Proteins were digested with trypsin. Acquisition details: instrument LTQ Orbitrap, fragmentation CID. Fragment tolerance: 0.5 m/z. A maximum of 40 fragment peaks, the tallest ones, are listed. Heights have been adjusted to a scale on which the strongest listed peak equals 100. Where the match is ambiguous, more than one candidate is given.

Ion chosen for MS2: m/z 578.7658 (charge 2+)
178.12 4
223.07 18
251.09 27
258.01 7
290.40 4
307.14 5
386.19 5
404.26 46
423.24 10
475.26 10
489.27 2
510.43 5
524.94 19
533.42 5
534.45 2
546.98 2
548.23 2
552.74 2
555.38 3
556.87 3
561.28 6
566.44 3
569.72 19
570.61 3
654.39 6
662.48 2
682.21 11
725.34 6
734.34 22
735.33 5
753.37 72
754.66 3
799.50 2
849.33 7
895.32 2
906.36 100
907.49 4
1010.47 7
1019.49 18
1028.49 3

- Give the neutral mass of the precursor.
  1155.517 Da. Working: subtract the proton mass 1.00728 from the m/z, then multiply by 2.

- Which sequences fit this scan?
  #1 HIGDC(+57.02)VAPC(+57.02)K, probability 99%

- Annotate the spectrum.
  223.07	a2
251.09	b2
307.14	y2
386.19	y3-18
404.26	y3
423.24	b4
475.26	y4
510.43	y9^2
569.72	prec-18^2
654.39	a6
682.21	b6
725.34	a7
734.34	y6
753.37	b7
849.33	y7
906.36	y8
907.49	y8 iso1
1010.47	b9
1019.49	y9

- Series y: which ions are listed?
  y2, y3, y4, y6, y7, y8 and y9.

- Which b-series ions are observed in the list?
  b2, b4, b6, b7 and b9.